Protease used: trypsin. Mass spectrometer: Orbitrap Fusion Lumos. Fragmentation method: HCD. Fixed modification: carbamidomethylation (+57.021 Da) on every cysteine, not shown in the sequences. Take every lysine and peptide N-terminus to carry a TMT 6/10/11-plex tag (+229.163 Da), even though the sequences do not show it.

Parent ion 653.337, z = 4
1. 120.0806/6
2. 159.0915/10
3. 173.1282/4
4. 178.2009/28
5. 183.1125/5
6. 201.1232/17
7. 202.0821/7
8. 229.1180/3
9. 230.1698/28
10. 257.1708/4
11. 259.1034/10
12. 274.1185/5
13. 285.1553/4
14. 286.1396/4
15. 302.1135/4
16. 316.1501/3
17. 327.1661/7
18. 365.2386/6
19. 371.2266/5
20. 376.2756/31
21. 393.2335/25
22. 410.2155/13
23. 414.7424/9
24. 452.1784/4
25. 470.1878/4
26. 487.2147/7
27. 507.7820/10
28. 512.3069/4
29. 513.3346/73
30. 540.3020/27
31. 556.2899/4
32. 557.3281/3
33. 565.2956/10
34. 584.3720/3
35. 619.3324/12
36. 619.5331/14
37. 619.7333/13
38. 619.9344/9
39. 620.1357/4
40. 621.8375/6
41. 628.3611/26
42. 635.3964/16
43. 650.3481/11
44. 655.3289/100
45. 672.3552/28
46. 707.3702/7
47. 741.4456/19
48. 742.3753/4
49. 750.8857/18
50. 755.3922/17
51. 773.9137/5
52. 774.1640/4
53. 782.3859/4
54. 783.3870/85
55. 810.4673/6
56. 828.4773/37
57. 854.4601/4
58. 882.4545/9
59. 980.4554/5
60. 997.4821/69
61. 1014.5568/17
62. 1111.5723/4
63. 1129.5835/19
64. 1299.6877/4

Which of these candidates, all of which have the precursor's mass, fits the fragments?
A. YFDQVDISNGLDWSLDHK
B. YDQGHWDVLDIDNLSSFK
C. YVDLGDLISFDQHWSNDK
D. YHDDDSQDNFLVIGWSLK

A = YFDQVDISNGLDWSLDHK. Matched b and y ions per candidate: 23 for A, 2 for B, 2 for C and 2 for D.

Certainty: very high
Peak identities: 376.2756 -> y1 | 513.3346 -> y2 | 257.1708 -> y2++ | 628.3611 -> y3 | 741.4456 -> y4 | 371.2266 -> y4++ | 828.4773 -> y5 | 414.7424 -> y5++ | 1014.5568 -> y6 | 507.7820 -> y6++ | 1129.5835 -> y7 | 565.2956 -> y7++ | 621.8375 -> y8++ | 1299.6877 -> y9 | 650.3481 -> y9++ | 707.3702 -> y10++ | 750.8857 -> y11++ | 393.2335 -> b1 | 540.3020 -> b2 | 655.3289 -> b3 | 783.3870 -> b4 | 882.4545 -> b5 | 997.4821 -> b6 | 810.4673 -> y5-H2O | 1111.5723 -> y7-H2O | 556.2899 -> y7-H2O++ | 742.3753 -> y11-NH3++ | 980.4554 -> b6-NH3 | 365.2386 -> a1 | 512.3069 -> a2 | 755.3922 -> a4 | 854.4601 -> a5 | 173.1282 -> internal-IS-CO | 183.1125 -> internal-IS-H2O | 201.1232 -> internal-IS | 202.0821 -> internal-SN | 229.1180 -> internal-DI | 259.1034 -> internal-SNG | 274.1185 -> internal-WS | 285.1553 -> internal-NGL | 286.1396 -> internal-GLD | 302.1135 -> internal-DW | 316.1501 -> internal-DIS | 120.0806 -> F immonium | 159.0915 -> W immonium | 230.1698 -> whole tag